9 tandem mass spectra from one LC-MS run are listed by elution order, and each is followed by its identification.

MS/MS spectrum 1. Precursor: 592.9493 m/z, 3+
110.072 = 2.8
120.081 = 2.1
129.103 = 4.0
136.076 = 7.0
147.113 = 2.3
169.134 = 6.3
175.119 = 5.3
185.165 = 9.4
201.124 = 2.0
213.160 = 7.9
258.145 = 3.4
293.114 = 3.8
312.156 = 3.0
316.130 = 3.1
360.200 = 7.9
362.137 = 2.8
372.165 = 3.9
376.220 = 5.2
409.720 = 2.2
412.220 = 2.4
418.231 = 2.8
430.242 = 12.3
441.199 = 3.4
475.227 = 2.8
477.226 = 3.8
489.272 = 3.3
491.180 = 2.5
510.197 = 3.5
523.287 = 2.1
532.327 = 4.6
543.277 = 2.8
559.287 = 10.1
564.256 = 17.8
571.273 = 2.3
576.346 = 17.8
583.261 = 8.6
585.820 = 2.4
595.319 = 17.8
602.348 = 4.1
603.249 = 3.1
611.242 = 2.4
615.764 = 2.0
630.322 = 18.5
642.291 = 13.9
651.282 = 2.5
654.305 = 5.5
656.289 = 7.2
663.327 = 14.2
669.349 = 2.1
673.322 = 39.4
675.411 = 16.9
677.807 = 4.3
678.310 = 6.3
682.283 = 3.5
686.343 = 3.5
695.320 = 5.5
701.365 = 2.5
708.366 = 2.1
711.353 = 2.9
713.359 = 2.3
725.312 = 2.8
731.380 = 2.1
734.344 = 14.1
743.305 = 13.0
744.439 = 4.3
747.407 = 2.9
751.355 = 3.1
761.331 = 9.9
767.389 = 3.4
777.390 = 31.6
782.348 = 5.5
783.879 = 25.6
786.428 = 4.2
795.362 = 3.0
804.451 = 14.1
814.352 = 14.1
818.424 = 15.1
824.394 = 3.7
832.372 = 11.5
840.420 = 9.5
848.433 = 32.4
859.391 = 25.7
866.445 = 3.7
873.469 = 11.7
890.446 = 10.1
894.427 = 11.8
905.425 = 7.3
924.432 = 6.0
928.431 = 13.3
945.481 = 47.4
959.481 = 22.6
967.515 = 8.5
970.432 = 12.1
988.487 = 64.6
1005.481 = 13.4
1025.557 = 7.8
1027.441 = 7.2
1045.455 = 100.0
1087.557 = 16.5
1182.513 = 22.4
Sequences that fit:
1. SHFSGSASAPAFAEGPTR (prob. 99%)
Modified residues: none
Precursor mass error: +1.9 ppm
Bonds covered: 10 of 17
Protein: Putative transmembrane protein (BN1205_025070, B6KJD9)
Location: 84-101
Peak identities:
immonium H: 110.07
immonium F: 120.08
y1: 175.12
b3: 372.17
y4: 430.24
y11-H2O 2+: 543.28
y5: 559.29
b6: 603.25
y6: 630.32
b7-H2O: 656.29
b8-H2O: 743.31
b8: 761.33
y7: 777.39
b9-H2O: 814.35
b9: 832.37
y8: 848.43
y9: 945.48

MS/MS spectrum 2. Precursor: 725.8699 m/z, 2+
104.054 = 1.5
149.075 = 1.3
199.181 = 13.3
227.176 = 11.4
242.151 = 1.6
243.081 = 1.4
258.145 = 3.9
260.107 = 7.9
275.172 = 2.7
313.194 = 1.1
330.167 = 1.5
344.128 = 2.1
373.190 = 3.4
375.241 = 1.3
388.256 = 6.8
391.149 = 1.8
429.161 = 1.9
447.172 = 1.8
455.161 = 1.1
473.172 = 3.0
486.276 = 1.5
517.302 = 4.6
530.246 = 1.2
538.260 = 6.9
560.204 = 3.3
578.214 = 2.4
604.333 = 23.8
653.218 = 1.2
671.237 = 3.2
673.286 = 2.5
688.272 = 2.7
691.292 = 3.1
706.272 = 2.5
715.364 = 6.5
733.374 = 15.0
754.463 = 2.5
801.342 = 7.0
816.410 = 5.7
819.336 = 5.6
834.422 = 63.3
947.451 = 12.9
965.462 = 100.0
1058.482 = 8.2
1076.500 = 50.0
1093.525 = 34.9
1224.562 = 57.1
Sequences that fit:
1. LLMQMTESELQK (prob. 99%)
Modified residues: none
Precursor mass error: +3.1 ppm
Bonds covered: 9 of 11
Protein: Pyrophosphate--fructose 6-phosphate 1-phosphotransferase (BN1205_067980, B9Q857)
Location: 439-450
Peak identities:
immonium M: 104.05
a2: 199.18
b2: 227.18
LQ internal: 242.15
y2-NH3: 258.15
MQ internal: 260.11
y2: 275.17
SEL internal: 330.17
LMQ internal: 373.19
y3: 388.26
MQM internal: 391.15
TESE internal: 447.17
b4: 486.28
y4: 517.30
y9-H2O 2+: 538.26
y5: 604.33
y6-H2O: 715.36
y6: 733.37
y7-H2O: 816.41
y7: 834.42
y8-H2O: 947.45
y8: 965.46
y9-NH3: 1076.50
y9: 1093.53
y10: 1224.56

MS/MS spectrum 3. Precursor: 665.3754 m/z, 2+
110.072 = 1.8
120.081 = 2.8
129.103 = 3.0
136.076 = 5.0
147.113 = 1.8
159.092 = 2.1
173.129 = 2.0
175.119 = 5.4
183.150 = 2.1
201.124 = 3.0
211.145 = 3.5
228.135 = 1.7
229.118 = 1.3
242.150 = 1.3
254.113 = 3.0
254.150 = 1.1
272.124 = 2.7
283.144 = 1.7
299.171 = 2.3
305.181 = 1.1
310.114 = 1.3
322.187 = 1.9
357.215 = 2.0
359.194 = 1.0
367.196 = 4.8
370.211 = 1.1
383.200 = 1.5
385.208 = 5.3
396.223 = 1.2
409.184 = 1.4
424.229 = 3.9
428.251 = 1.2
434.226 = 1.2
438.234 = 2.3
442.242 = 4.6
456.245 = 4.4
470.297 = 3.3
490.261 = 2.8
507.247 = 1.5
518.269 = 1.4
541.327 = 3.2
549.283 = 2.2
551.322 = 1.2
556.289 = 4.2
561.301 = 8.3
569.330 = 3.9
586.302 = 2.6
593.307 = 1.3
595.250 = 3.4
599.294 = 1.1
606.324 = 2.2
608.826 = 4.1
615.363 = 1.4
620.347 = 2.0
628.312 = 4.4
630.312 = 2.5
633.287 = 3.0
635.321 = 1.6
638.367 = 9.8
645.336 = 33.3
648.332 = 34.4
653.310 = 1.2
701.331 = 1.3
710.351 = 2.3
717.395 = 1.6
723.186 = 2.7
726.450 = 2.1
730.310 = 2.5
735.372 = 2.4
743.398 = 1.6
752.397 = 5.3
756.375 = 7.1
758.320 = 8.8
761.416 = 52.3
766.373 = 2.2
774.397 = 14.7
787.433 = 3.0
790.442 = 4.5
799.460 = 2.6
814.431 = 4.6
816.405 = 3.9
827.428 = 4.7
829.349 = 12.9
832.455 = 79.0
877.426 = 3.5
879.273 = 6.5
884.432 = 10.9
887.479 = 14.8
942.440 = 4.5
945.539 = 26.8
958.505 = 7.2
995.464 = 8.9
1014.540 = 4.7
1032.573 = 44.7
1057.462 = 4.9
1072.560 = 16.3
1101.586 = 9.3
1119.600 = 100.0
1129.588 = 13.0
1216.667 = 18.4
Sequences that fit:
1. LPSSLALSASLDR (prob. 99%)
Modified residues: none
Precursor mass error: +4.7 ppm
Bonds covered: 10 of 12
Protein: WD domain, G-beta repeat-containing protein (BN1205_100150, B6K9H0)
Location: 213-225
Peak identities:
SL-CO internal: 173.13
y1: 175.12
a2: 183.15
SL internal: 201.12
b2: 211.15
LD internal: 229.12
PSS-H2O internal: 254.11
PSS internal: 272.12
a4: 357.22
SSLA internal: 359.19
b4-H2O: 367.20
b4: 385.21
PSSLA internal: 456.25
y4: 490.26
b6-H2O: 551.32
y5: 561.30
b6: 569.33
y12 2+: 608.83
y6: 648.33
y7: 761.42
y8: 832.46
y9: 945.54
y10: 1032.57
y11-H2O: 1101.59
y11: 1119.60
Looks chimeric with: DHGVEGYALDWNPVHTGK (3+, m/z 665.65): y1 147.11, y3 305.18, b3 310.11, b4 409.18, y4 442.24, b6 595.25, y6 638.37, b8 829.35, b10 1057.46

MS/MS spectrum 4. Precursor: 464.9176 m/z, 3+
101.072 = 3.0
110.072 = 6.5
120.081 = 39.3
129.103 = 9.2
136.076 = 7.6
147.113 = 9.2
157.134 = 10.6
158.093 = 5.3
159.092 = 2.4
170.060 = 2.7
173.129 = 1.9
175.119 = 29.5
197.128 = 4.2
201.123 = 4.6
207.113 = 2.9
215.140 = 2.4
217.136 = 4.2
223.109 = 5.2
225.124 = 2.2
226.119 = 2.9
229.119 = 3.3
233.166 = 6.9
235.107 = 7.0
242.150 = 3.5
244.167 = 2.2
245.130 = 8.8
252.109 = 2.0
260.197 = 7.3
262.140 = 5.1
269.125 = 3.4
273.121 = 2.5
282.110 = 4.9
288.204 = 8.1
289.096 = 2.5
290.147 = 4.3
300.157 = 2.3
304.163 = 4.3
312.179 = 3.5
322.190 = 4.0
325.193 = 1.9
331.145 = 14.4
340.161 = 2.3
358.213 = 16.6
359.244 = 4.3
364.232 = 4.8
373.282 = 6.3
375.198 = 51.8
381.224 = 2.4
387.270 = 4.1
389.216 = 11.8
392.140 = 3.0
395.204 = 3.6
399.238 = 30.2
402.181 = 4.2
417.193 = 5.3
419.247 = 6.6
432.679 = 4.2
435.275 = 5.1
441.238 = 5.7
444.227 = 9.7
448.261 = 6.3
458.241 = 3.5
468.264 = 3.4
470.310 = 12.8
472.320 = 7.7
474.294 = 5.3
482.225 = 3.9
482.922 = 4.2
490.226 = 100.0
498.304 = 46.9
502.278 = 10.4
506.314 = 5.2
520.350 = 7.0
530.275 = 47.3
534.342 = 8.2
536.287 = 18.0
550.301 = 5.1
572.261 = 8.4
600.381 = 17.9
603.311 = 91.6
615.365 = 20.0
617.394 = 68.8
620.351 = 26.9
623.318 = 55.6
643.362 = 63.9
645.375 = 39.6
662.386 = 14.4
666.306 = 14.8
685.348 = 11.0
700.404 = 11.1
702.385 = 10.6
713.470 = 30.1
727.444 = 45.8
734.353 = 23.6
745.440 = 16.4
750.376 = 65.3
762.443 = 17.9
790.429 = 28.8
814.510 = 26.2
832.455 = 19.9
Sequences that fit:
1. KAC[Carbamidomethyl]GLLFLDAER (prob. 99%)
Modified residues: carbamidomethylation on C3
Precursor mass error: +5.6 ppm
Bonds covered: 8 of 11
Protein: Myosin-A (O00934)
Location: 393-404
Peak identities:
immonium F: 120.08
y1-NH3: 158.09
y1: 175.12
AC[Carbamidomethyl]G internal: 289.10
LDA internal: 300.16
y2: 304.16
b6 2+: 322.19
C[Carbamidomethyl]GL internal: 331.15
y3: 375.20
AC[Carbamidomethyl]GL internal: 402.18
b4: 417.19
C[Carbamidomethyl]GLL internal: 444.23
y4: 490.23
a5: 502.28
b5: 530.28
b10-H2O 2+: 536.29
y5: 603.31
a6: 615.37
b6: 643.36
y6: 750.38
b7: 790.43

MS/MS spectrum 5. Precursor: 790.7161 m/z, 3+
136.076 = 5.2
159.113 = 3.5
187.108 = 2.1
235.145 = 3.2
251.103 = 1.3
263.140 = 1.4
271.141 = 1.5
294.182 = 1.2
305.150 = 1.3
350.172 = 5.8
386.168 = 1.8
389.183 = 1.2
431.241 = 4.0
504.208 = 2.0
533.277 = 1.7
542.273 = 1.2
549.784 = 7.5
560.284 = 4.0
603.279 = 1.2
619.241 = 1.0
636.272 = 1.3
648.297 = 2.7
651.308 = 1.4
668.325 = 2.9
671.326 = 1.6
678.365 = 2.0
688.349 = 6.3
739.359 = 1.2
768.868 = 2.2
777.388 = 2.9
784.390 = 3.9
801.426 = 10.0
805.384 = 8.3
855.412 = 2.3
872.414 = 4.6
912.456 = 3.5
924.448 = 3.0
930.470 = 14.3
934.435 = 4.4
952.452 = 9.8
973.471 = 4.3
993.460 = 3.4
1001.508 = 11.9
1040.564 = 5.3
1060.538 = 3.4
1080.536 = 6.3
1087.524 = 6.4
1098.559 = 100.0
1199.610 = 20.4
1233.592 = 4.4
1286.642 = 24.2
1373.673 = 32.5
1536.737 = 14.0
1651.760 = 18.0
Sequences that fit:
1. SVYVGNVDYSSTPAELQEHFK (prob. 99%)
Modified residues: none
Precursor mass error: +3.8 ppm
Bonds covered: 15 of 20
Protein: RNA recognition motif-containing protein (BN1205_008880, B6KTS4)
Location: 140-160
Peak identities:
immonium Y: 136.08
a2: 159.11
b2: 187.11
VY-CO internal: 235.15
YS internal: 251.10
VY internal: 263.14
VGN internal: 271.14
y2: 294.18
b3: 350.17
GNVD internal: 386.17
y3: 431.24
y4-H2O: 542.27
y9 2+: 549.78
y4: 560.28
b6-NH3: 603.28
PAELQE internal: 668.33
y5: 688.35
y13 2+: 768.87
y6: 801.43
y7-H2O: 912.46
y7: 930.47
y17-H2O 2+: 952.45
y8: 1001.51
y9: 1098.56
y10: 1199.61
y11: 1286.64
y12: 1373.67
y13: 1536.74
y14: 1651.76

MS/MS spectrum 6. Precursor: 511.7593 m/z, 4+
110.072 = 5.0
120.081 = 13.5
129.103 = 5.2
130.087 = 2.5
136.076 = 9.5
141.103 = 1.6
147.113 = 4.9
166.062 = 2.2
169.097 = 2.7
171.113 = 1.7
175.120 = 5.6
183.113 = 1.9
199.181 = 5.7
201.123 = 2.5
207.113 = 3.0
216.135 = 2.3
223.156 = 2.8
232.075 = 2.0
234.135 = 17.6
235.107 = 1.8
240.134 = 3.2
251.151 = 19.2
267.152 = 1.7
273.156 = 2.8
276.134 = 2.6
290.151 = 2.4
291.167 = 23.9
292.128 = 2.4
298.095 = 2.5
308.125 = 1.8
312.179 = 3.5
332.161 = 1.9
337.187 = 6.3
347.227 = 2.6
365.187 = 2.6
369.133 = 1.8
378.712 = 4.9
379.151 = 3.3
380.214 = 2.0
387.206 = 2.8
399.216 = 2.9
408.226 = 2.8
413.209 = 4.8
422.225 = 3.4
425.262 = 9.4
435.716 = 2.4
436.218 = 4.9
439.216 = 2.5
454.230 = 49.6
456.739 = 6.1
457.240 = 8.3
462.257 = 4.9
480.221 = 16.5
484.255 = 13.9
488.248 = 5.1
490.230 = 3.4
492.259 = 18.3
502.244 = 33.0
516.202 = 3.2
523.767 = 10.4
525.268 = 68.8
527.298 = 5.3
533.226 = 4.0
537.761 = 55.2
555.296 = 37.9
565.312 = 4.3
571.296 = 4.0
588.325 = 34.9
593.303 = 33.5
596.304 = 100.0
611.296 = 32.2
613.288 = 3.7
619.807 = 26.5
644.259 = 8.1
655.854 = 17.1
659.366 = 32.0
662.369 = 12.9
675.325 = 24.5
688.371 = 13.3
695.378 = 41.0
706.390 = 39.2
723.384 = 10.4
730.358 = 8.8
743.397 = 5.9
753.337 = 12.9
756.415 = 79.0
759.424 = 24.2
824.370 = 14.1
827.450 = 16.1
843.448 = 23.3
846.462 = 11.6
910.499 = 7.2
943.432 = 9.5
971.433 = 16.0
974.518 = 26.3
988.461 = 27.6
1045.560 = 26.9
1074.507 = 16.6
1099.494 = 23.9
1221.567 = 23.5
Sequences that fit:
1. LHNDLIHC[Carbamidomethyl]AFQVAAYGSK (prob. 99%)
Modified residues: carbamidomethylation on C8
Precursor mass error: +4.1 ppm
Bonds covered: 14 of 17
Peak identities:
immonium H: 110.07
immonium F: 120.08
y1-H2O: 129.10
y1-NH3: 130.09
immonium Y: 136.08
y1: 147.11
VA internal: 171.11
AY-CO internal: 207.11
y2-H2O: 216.14
a2: 223.16
C[Carbamidomethyl]A internal: 232.08
AY internal: 235.11
b2: 251.15
y3-H2O: 273.16
FQ internal: 276.13
y3: 291.17
AYG internal: 292.13
HC[Carbamidomethyl] internal: 298.10
YGS internal: 308.13
HC[Carbamidomethyl]A internal: 369.13
b7 2+: 422.23
y4-H2O: 436.22
y4: 454.23
b4: 480.22
b8 2+: 502.24
HC[Carbamidomethyl]AF internal: 516.20
y5: 525.27
b9 2+: 537.76
a5: 565.31
b5: 593.30
y6: 596.30
b10 2+: 611.30
b11 2+: 675.33
y7: 695.38
b6: 706.39
b7: 843.45
b9: 1074.51

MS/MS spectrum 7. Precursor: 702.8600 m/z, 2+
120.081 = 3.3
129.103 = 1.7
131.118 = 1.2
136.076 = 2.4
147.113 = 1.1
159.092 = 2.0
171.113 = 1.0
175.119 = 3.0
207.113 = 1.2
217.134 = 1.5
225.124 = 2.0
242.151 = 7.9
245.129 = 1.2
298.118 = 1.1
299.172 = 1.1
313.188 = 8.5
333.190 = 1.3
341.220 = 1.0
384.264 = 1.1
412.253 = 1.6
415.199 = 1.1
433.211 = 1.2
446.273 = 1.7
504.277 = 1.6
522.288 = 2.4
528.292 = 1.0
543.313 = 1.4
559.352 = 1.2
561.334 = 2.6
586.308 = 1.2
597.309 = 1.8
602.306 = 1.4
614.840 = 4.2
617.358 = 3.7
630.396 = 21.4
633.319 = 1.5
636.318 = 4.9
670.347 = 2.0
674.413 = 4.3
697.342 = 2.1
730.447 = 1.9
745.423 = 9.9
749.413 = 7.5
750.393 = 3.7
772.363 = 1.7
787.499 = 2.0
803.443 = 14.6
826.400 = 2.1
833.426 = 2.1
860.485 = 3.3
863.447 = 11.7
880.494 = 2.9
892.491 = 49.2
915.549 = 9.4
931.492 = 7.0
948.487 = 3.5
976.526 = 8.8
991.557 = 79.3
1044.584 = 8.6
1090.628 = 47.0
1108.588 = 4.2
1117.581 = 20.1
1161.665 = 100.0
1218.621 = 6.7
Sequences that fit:
1. WTWQWIETVR (prob. 90%)
Modified residues: none
Precursor mass error: +4.9 ppm
Bonds covered: 7 of 9
Protein: ARF1-directed GTPase-activating protein,putative (BN1205_093350, A0A125YJF6)
Location: 97-106
Peak identities:
immonium W: 159.09
y1: 175.12
y4: 504.28
y5: 617.36
y6: 803.44
y7: 931.49
y8: 1117.58
y9: 1218.62

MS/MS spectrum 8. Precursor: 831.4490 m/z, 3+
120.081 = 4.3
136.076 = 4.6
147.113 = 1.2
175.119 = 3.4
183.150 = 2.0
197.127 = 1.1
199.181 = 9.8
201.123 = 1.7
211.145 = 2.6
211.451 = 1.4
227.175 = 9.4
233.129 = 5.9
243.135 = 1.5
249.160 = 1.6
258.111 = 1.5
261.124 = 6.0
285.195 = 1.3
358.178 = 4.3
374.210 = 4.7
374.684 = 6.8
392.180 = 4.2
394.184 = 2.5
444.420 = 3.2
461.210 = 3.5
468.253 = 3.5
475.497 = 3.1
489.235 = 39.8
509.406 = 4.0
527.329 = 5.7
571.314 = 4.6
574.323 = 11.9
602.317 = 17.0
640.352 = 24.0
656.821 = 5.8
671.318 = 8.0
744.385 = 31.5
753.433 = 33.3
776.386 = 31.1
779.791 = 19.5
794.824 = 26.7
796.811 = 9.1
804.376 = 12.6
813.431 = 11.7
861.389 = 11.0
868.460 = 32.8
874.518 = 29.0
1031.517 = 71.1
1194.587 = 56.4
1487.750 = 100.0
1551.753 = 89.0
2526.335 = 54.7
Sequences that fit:
1. LILPYLDIPLM[Oxidation]YYDLSIQHR (prob. 90%)
Modified residues: oxidation on M11
Precursor mass error: +2.7 ppm
Bonds covered: 9 of 19
Protein: isocitrate dehydrogenase (NADP(+)) (BN1205_086250, A0A0F7UZR3)
Location: 208-227
Peak identities:
immonium Y: 136.08
y1: 175.12
LP-CO internal: 183.15
a2: 199.18
LS internal: 201.12
LP internal: 211.15
b2: 227.18
PY-CO internal: 233.13
PY internal: 261.12
PLM[Oxidation] internal: 358.18
LPY internal: 374.21
YLD internal: 392.18
PYLD internal: 489.24
PYLDI internal: 602.32
y5: 640.35
y10 2+: 671.32
y12-CH4SO 2+: 744.39
y6: 753.43
y12 2+: 776.39
y7: 868.46
y8: 1031.52
y9: 1194.59
y12: 1551.75

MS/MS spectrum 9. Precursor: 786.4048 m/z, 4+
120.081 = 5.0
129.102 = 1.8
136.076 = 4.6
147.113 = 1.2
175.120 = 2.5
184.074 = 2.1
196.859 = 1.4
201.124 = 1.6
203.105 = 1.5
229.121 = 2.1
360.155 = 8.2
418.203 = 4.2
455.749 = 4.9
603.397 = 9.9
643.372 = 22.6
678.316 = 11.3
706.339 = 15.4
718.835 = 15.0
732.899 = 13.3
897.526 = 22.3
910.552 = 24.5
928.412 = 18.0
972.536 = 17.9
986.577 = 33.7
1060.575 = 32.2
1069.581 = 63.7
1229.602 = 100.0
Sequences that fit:
1. KYVVLFFYPFDFTFVC[Carbamidomethyl]PSEILAFHR (prob. 90%)
Modified residues: carbamidomethylation on C16
Precursor mass error: +2.4 ppm
Bonds covered: 8 of 24
Protein: Peroxiredoxin (BN1205_006520, A0A0F7V741)
Location: 36-60
Peak identities:
immonium F: 120.08
immonium Y: 136.08
y1: 175.12
PFD internal: 360.16
b5: 603.40
y5: 643.37
b7: 897.53
y8: 972.54
b8: 1060.58
y9: 1069.58
y10: 1229.60

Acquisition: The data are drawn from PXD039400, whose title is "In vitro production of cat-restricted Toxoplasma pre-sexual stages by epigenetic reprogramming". Species listed for the study: Homo sapiens and Toxoplasma gondii RH. Recorded for this sample: strain: RH AP2XII-1 mAID / AP2XI-2 mAID; material: infected human foreskin fibroblast cells; genotype: AP2XII-1 and AP2XI-2 conditional double knockdown (auxin-inducible degron); treatment: indole-3-acetic acid (AP2 depletion); time: 48 h; medium: DMEM with 10% fetal bovine serum. Digestion was done with trypsin. Source instrument: Q Exactive HF.